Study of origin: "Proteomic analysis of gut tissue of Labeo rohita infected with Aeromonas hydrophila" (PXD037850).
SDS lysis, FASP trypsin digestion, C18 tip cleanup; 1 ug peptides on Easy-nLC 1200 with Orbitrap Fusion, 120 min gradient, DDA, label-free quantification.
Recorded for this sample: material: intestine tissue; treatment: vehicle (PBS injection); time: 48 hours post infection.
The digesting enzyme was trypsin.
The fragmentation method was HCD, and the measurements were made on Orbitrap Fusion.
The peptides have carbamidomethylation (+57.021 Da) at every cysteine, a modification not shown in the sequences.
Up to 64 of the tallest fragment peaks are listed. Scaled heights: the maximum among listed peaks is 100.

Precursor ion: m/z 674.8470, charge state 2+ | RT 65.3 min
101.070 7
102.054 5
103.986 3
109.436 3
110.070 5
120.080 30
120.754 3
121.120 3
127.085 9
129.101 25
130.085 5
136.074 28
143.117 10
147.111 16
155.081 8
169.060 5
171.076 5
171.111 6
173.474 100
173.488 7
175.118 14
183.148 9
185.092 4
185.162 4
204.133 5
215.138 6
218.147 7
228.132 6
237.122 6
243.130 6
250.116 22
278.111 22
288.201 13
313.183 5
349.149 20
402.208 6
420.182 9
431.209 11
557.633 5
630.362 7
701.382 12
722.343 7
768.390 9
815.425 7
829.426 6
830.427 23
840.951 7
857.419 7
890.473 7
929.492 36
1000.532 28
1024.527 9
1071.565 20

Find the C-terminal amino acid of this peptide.
The residue is arginine (R).

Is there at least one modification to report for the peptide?
No, none to report.

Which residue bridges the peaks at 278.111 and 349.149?
Subtraction gives 71.038, which matches the residue mass of alanine (A) (71.037).

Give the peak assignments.
E immonium at 102.054; Y immonium at 136.074; y1 at 175.118; a2 at 250.116; b2 at 278.111; b3 at 349.149; b4 at 420.182; y6 at 630.362; y7 at 701.382; y8 at 830.427; y9 at 929.492; y10 at 1000.532; y11 at 1071.565

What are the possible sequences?
NYAAVEALAAAER
ID confidence: 0.99
Also possible: none found

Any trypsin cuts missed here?
Missed cleavages: none.

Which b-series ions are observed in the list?
b2, b3 and b4.